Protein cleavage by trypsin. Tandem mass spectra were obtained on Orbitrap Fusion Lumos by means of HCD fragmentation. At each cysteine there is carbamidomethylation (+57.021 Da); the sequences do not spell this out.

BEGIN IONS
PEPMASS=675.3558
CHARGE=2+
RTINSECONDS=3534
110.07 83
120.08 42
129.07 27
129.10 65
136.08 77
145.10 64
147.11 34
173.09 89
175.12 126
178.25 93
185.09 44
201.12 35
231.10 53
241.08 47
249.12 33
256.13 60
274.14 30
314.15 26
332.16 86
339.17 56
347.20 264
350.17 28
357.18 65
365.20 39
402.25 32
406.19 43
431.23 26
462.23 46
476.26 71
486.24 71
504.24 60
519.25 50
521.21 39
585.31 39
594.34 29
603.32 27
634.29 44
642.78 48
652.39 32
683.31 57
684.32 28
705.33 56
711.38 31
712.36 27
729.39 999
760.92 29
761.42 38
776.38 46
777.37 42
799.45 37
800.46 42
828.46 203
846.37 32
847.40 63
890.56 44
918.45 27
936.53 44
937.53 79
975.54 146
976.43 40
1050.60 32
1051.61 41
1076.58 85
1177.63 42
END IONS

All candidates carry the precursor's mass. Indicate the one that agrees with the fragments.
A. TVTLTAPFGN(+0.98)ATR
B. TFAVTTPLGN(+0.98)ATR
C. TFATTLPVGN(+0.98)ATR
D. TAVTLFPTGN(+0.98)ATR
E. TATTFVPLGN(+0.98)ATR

The answer is TATTFVPLGN(+0.98)ATR, option E. Matched b and y ions: 5 for A, 7 for B, 6 for C, 6 for D and 12 for E.

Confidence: 0.99
Matched peaks:
729.39 → y7+
347.20 → y3+
828.46 → y8+
975.54 → y9+
175.12 → y1+
173.09 → b2+
332.16 → internal-TTF-H2O
1076.58 → y10+
357.18 → b4-H2O+
145.10 → a2+
256.13 → b3-H2O+
504.24 → b5-H2O+
519.25 → y5+
462.23 → y4+
120.08 → imm(F)
1177.63 → y11+
365.20 → y7++
249.12 → internal-TF
711.38 → y7-H2O+
274.14 → b3+
350.17 → internal-TTF
603.32 → b6-H2O+
712.36 → y7-NH3+